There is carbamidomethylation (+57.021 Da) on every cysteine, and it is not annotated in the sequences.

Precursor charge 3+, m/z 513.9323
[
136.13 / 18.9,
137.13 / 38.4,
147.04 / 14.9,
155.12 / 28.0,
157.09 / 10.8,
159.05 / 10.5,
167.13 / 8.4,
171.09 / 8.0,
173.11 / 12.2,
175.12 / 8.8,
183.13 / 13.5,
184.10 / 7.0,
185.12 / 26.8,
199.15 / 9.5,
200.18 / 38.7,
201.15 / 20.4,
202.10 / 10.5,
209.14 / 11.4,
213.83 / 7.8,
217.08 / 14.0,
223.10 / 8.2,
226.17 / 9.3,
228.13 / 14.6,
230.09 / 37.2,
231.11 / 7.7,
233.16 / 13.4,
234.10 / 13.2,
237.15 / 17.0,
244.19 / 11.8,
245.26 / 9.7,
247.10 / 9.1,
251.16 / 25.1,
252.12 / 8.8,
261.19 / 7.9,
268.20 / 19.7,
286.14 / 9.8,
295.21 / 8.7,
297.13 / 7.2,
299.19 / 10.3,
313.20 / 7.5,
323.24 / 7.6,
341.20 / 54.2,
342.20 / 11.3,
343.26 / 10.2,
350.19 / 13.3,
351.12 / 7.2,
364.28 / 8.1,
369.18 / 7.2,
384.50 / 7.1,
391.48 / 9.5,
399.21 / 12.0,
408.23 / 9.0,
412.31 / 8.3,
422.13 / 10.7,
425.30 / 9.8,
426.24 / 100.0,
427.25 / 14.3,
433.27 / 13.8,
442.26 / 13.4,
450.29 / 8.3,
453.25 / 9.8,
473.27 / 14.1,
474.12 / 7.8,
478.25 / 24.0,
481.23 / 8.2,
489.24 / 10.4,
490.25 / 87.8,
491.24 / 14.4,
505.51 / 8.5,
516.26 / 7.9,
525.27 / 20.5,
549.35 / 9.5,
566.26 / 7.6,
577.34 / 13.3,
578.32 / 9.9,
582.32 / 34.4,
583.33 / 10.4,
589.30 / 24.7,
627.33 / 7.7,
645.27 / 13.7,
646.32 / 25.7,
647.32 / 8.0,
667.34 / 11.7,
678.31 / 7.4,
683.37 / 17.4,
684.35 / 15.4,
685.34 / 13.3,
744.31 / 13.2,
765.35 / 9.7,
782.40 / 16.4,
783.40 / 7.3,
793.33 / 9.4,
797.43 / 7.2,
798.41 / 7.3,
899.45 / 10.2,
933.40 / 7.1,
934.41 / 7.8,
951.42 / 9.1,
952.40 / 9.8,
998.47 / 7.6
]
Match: NLLHVTDTGVGM[+15.9949]TR[+10.0083]
Probability: 0.99
Modified residues: oxidation on M12 and a heavy SILAC label on R14; Mass error: +0.0 ppm; Intensity explained: 30%; Protein: Endoplasmin (HSP90B1, P14625); Protein's organism: Homo sapiens; Precursor neutral mass: 1538.775 Da
Interpreted peaks: y4 at 490.25; b3 at 341.20; a2 at 200.18; y1 at 185.12; y6 at 646.32; y5 at 589.30; b4 at 478.25; y2-H2O at 268.20; b2 at 228.13; y4 isotope at 491.24; y3 at 433.27; b5 at 577.34; y2 at 286.14; a5 at 549.35; b7 at 793.33; b9 at 951.42; y1-H2O at 167.13; a4 at 450.29; y6 isotope at 647.32; b9-NH3 at 934.41; b3-H2O at 323.24; a3 at 313.20; b9-H2O at 933.40

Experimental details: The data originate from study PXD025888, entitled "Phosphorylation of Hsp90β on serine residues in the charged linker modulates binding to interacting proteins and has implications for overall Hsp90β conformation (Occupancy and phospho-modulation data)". The biological source of the sample is Homo sapiens. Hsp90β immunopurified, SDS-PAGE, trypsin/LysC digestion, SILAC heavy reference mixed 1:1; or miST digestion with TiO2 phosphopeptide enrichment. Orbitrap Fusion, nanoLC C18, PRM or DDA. The mass spectrometer was Orbitrap Fusion. Low-resolution MS/MS; allow 0.5 m/z on fragment masses.